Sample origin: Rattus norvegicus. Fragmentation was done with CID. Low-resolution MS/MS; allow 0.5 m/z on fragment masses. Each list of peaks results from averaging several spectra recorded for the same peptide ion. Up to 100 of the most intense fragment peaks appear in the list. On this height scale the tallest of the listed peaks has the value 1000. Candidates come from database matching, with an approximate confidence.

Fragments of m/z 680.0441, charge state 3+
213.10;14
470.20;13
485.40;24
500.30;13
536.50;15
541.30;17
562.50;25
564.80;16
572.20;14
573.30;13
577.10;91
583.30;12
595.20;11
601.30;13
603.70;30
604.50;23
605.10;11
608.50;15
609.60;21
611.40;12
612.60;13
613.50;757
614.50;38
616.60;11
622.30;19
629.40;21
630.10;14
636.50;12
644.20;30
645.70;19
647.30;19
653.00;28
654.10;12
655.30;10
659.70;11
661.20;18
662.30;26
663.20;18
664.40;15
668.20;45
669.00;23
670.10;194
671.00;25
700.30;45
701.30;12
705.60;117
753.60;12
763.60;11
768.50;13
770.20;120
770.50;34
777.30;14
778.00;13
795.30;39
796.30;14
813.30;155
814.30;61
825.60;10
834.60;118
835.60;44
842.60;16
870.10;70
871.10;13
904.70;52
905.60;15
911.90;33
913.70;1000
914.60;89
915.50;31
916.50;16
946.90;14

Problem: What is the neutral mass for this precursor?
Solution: Neutral mass: 2037.110 Da; formula: (m/z − 1.00728) × 3.

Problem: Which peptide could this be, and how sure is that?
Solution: VISAEEALPGRTESIPVAAK - 99%

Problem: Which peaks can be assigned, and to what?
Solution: y5 = 485.40, b11^2 = 562.50, y12^2 = 613.50, b6 = 629.40, y13^2 = 670.10, b7 = 700.30, b7 M+1 = 701.30, y14^2 = 705.60, y15^2 = 770.20, b8-18 = 795.30, b8-18 M+1 = 796.30, b8 = 813.30, y16^2 = 834.60, y17^2 = 870.10, y18^2 = 913.70

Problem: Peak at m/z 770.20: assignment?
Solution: m/z 770.20 is identified as y15^2, representing the last 15 residues (EALPGRTESIPVAAK), charge 2+.

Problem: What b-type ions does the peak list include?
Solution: b6, b7, b8 and b11.